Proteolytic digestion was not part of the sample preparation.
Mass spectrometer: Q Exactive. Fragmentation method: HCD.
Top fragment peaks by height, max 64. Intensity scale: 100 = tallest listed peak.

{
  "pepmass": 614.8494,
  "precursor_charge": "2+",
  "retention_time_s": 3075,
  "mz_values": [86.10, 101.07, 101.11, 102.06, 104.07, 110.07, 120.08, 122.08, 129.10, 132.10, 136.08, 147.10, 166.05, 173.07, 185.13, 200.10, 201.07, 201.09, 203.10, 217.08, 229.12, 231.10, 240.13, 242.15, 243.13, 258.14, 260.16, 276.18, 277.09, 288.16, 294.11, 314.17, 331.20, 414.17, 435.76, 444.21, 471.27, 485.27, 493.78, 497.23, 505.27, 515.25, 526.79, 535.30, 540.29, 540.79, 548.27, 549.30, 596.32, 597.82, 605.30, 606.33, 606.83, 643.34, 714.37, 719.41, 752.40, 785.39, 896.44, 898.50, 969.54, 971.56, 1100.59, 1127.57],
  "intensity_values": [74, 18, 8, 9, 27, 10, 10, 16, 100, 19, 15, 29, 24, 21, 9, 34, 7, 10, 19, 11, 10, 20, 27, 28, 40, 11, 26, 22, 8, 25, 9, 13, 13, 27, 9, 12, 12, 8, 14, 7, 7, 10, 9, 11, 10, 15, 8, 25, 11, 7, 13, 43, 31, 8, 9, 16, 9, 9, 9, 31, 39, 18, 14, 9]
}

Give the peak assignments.
y1 +L 132.10, y2 +Q 260.16, y3 +A 331.20, y10 971.56, y11 +E 1100.59, b2 +KE 258.14, b4 +AD 444.21, b5 +A 515.25, b6 +K 643.34, b9 +AAI 898.50, b10 +A 969.54, b10^2 485.27, b11^2 +Q 549.30, y2-H2O 242.15, y2-NH3 243.13, y3-NH3 314.17, b2-H2O 240.13, b11-H2O^2 540.29, b11-NH3^2 540.79, a1 101.11, prec-NH3^2 606.33, internal AI 185.13, internal AQ 200.10, internal EA 201.09, Imm-L/I 86.10, Imm-Q 101.07, Imm-E 102.06

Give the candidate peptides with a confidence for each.
KEADAKAAIAQL
Confidence in the match: secure
Lower-ranked matches: nothing close